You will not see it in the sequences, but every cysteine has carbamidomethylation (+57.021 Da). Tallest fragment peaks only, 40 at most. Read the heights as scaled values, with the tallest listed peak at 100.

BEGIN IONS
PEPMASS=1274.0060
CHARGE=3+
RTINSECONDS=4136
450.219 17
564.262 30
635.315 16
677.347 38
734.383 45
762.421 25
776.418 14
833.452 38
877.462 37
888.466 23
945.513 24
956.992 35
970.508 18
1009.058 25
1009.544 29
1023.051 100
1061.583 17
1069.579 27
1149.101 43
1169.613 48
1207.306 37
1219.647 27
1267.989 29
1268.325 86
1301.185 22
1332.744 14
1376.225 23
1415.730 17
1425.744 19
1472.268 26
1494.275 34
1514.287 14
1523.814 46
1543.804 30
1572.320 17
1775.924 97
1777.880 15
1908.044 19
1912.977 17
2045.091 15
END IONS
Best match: AELPSHVVHVLNNLPTSVHPMSQLSAAITVLNSESK (0.90)
Modifications: none | Formula: C167H275N47O53S | Mass error: -0.7 ppm | Cleavages seen: 19 of 35 | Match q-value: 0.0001 | Protein's organism: Psylliodes chrysocephalus | Precursor neutral mass: 3818.996 Da | Residues the ladder does not order: A1-E2, P4-H6, L11-L14, P15-V18, P20-Q23, S25-A26, S33-K36
Fragment ions: 450.219: y4; 564.262: y5 +N; 677.347: y6 +L; 776.418: y7 +V; 877.462: y8 +T; 1061.583: y10 +AI; 1219.647: y12 +SA; 1332.744: y13 +L; 1775.924: y17; 888.466: y17²⁺; 1912.977: y18 +H; 956.992: y18²⁺; 1149.101: y22²⁺; 1376.225: y26²⁺; 1425.744: y27²⁺ +V; 1494.275: y28²⁺ +H; 1543.804: y29²⁺ +V; 1169.613: y33³⁺; 1207.306: y34³⁺ +L; 635.315: b6; 734.383: b7 +V; 833.452: b8 +V; 970.508: b9 +H; 1069.579: b10 +V; 762.421: b14²⁺; 1908.044: b18; 2045.091: b19 +H; 1023.051: b19²⁺; 1301.185: b24²⁺; 1415.730: b27²⁺ +SAA; 1472.268: b28²⁺ +I; 1572.320: b30²⁺ +TV; 945.513: b18-H2O²⁺; 1514.287: b29-NH3²⁺; 1267.989: parent-H2O³⁺; 1268.325: parent-NH3³⁺

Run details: Organism: Psylliodes chrysocephalus. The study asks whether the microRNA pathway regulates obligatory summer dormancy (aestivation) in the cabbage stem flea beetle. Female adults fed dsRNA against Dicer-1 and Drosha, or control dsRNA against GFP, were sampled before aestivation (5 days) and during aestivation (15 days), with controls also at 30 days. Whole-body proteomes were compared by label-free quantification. Experimental condition: material: whole body, adult females (pool of 4). Peptides were produced with trypsin as the protease. Fragmentation was carried out by HCD, with Q Exactive as the instrument.